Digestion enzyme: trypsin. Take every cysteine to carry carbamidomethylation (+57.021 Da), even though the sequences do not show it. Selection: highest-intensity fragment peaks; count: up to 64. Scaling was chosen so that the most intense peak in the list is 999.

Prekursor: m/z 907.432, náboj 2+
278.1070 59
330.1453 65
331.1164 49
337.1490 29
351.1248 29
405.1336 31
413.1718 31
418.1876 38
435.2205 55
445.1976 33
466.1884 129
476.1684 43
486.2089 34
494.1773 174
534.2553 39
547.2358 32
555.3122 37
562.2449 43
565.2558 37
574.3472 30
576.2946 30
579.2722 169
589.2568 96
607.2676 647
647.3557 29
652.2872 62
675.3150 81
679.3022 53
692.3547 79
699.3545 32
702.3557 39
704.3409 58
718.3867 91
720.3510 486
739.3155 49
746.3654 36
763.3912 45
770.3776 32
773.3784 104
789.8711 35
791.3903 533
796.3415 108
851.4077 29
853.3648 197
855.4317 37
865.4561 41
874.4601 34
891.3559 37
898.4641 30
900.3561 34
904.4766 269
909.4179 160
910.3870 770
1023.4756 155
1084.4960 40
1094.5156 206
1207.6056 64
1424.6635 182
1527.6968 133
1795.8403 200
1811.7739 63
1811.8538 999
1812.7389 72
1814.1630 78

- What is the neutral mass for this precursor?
  1812.849 Da, from (m/z − 1.00728) × 2.

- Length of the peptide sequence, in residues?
  The peptide has 19 residues.

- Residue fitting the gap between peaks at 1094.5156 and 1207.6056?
  The two peaks differ by 113.0900; this matches leucine or isoleucine (L/I), residue mass 113.0841.

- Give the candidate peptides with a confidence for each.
  * SGADYIIAIGGGSSMDTAK | 99%

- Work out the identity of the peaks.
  {"565.2558": "y5", "652.2872": "y6", "739.3155": "y7", "796.3415": "y8", "853.3648": "y9", "910.3870": "y10", "1023.4756": "y11", "1094.5156": "y12", "1207.6056": "y13", "331.1164": "b4", "494.1773": "b5", "607.2676": "b6", "720.3510": "b7", "791.3903": "b8", "904.4766": "b9", "418.1876": "y9-18^2", "476.1684": "b5-18", "589.2568": "b6-18", "702.3557": "b7-18", "773.3784": "b8-18", "466.1884": "a5", "579.2722": "a6", "692.3547": "a7", "763.3912": "a8"}

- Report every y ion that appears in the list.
  y5, y6, y7, y8, y9, y10, y11, y12 and y13.

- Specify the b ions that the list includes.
  b4, b5, b6, b7, b8 and b9.

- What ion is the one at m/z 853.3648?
  m/z 853.3648 corresponds to y9, i.e. the last 9 residues (GGSSMDTAK), charge 1+.

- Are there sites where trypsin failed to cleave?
  No missed cleavages.